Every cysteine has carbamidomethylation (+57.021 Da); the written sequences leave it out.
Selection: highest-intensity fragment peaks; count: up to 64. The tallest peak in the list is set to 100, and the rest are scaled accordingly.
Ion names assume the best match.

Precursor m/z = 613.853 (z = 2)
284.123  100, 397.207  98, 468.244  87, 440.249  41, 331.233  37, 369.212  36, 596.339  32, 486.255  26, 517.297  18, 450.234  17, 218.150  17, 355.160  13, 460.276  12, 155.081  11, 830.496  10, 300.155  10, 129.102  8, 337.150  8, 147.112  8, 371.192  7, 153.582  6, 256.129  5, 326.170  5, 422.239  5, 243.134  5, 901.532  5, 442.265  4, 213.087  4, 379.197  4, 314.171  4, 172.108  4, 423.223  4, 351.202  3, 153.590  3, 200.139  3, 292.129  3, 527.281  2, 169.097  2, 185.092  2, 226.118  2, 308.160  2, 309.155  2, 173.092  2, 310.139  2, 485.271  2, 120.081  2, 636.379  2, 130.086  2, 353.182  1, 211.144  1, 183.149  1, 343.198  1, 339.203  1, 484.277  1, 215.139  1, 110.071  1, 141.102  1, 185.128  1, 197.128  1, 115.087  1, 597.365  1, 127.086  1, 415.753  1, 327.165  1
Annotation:
147.112: y1 +K
830.496: y8
415.753: y8++
901.532: y9 +A
213.087: b2 +DP
326.170: b3 +I
397.207: b4 +A
129.102: y1-H2O
130.086: y1-NH3
442.265: y9-H2O++
308.160: b3-H2O
379.197: b4-H2O
185.092: a2
369.212: a4
371.192: int PTAT
484.277: int PTATL
Top hit: DPIAPTATLLSK [0.90]
Molecular formula: C55H95N13O18
Theoretical neutral mass: 1225.6918 Da
Explained intensity: 28%
Source protein: Nascent polypeptide-associated complex subunit alpha, muscle-specific form (NACA, E9PAV3)
Location: 1525-1536
Organism: Homo sapiens
Observed mass: 1225.691 Da
Residues the ladder does not order: D1-P2, P5-S11

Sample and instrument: Organism: Homo sapiens. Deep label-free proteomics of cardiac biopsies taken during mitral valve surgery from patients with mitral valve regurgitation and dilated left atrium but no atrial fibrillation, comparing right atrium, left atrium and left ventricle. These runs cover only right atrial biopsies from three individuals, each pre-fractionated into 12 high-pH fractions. The sample: material: right atrium biopsy; clinical group: mitral valve regurgitation; fraction: 3. The peptides result from digestion with trypsin. Run on Q Exactive, fragmented with HCD.